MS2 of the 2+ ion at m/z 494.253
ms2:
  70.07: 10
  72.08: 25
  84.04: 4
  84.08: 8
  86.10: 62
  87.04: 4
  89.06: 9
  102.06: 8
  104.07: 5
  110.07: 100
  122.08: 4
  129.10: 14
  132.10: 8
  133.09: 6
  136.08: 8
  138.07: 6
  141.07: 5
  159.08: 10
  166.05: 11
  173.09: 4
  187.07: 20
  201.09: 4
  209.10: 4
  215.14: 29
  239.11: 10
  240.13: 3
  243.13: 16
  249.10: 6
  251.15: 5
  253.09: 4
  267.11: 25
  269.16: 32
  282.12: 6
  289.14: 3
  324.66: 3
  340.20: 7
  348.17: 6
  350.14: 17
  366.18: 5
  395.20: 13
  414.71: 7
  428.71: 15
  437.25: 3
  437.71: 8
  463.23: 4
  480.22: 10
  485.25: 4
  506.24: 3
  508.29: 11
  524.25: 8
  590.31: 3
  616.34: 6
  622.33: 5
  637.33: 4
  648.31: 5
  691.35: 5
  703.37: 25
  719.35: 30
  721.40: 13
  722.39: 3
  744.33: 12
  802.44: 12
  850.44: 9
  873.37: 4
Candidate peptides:
* HEVNPAAHL, probability 99%
Modified residues: none; Formula: C43H66N14O13; Calculated monoisotopic mass: 986.4934 Da; Intensity explained: 59%; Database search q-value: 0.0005; Neutral mass: 986.491 Da
Labelled peaks: immonium P 70.07 | immonium V 72.08 | immonium E-H2O 84.04 | immonium L/I 86.10 | immonium E 102.06 | immonium H 110.07 | y1 132.10 | int(AH) 209.10 | a2 239.11 | int(PAA) 240.13 | b2-H2O 249.10 | y2-H2O 251.15 | b2 267.11 | y2 269.16 | b5 2+ 289.14 | b6 2+ 324.66 | y3 340.20 | b3-H2O 348.17 | b3 366.18 | b8 2+ 428.71 | b4 480.22 | parent-H2O 2+ 485.25 | y5 508.29 | y6 622.33 | b6 648.31 | a7 691.35 | b7 719.35 | y7 721.40 | y8 850.44

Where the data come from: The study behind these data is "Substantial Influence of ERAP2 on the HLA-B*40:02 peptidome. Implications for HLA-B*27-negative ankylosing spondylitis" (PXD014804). Species sampled: Homo sapiens. Conditions of this sample: strain: HMy2.C1R transfected with HLA-B*40:02; material: B lymphoblastoid cells; extract: HLA class I-bound peptides (W6/32 immunoaffinity, acid elution). Enzyme field: none; sample not digested. Instrument used: Q Exactive. Fragmentation used: HCD.